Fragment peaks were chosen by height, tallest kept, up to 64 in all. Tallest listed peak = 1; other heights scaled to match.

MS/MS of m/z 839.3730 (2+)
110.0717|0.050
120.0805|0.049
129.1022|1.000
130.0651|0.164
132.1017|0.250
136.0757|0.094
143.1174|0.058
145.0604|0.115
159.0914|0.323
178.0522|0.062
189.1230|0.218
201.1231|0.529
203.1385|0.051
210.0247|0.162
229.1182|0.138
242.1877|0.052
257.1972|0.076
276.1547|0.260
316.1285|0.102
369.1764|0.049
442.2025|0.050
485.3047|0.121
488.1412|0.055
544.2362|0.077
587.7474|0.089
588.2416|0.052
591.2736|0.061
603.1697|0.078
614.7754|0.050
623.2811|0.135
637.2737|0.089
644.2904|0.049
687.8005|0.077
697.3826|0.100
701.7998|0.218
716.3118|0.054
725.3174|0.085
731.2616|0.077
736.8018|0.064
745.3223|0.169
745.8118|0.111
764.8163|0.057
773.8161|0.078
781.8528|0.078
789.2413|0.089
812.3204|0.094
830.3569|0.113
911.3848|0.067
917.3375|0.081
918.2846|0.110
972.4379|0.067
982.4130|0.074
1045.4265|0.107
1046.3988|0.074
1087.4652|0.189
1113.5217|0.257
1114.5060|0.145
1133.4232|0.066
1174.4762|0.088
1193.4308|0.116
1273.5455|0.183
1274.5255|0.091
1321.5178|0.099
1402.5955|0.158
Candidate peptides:
1. DIKKPDC(cam)DDWESGL (prob. 99%)
PTMs: carbamidomethylation on C7; Elemental formula: C71H108N18O27S; Theoretical neutral mass: 1676.7352 Da; Mass error: -2.2 ppm; Species: Homo sapiens; Cleavage: one end was not made by the enzyme; Order not shown by the fragments: P5-D6, C7-D8
Annotated peaks:
110.0717|0.050 (?)
120.0805|0.049 (?)
129.1022|1.000 (?)
130.0651|0.164 (?)
132.1017|0.250 (y1)
136.0757|0.094 (?)
143.1174|0.058 (?)
145.0604|0.115 (int(SG))
159.0914|0.323 (Imm-W)
178.0522|0.062 (?)
189.1230|0.218 (y2)
201.1231|0.529 (a2)
203.1385|0.051 (?)
210.0247|0.162 (?)
229.1182|0.138 (b2)
242.1877|0.052 (?)
257.1972|0.076 (int(KK))
276.1547|0.260 (y3)
316.1285|0.102 (int(WE))
369.1764|0.049 (?)
442.2025|0.050 (?)
485.3047|0.121 (b4)
488.1412|0.055 (int(PDC(cam)D))
544.2362|0.077 (b9++)
587.7474|0.089 (?)
588.2416|0.052 (?)
591.2736|0.061 (y5)
603.1697|0.078 (int(PDC(cam)DD))
614.7754|0.050 (?)
623.2811|0.135 (?)
637.2737|0.089 (b10++)
644.2904|0.049 (?)
687.8005|0.077 (?)
697.3826|0.100 (b6)
701.7998|0.218 (b11++)
716.3118|0.054 (y12-H2O++)
725.3174|0.085 (y12++)
731.2616|0.077 (?)
736.8018|0.064 (b12-NH3++)
745.3223|0.169 (b12++)
745.8118|0.111 (?)
764.8163|0.057 (b13-H2O++)
773.8161|0.078 (b13++)
781.8528|0.078 (y13++)
789.2413|0.089 (int(PDC(cam)DDW))
812.3204|0.094 (?)
830.3569|0.113 (p-H2O++)
911.3848|0.067 (?)
917.3375|0.081 (?)
918.2846|0.110 (?)
972.4379|0.067 (b8)
982.4130|0.074 (?)
1045.4265|0.107 (?)
1046.3988|0.074 (?)
1087.4652|0.189 (b9)
1113.5217|0.257 (?)
1114.5060|0.145 (?)
1133.4232|0.066 (?)
1174.4762|0.088 (?)
1193.4308|0.116 (y10)
1273.5455|0.183 (b10)
1274.5255|0.091 (?)
1321.5178|0.099 (y11)
1402.5955|0.158 (b11)

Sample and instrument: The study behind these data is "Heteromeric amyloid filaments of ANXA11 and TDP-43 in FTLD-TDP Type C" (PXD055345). The sample analysed here came from Homo sapiens. Sample details: material: prefrontal cortex, sarkosyl-insoluble filament extract; clinical group: FTLD-TDP type C; extract: sarkosyl-insoluble, chymotrypsin digest; fraction: 1. Protein cleavage by chymotrypsin. These are HCD spectra acquired on Q Exactive Plus.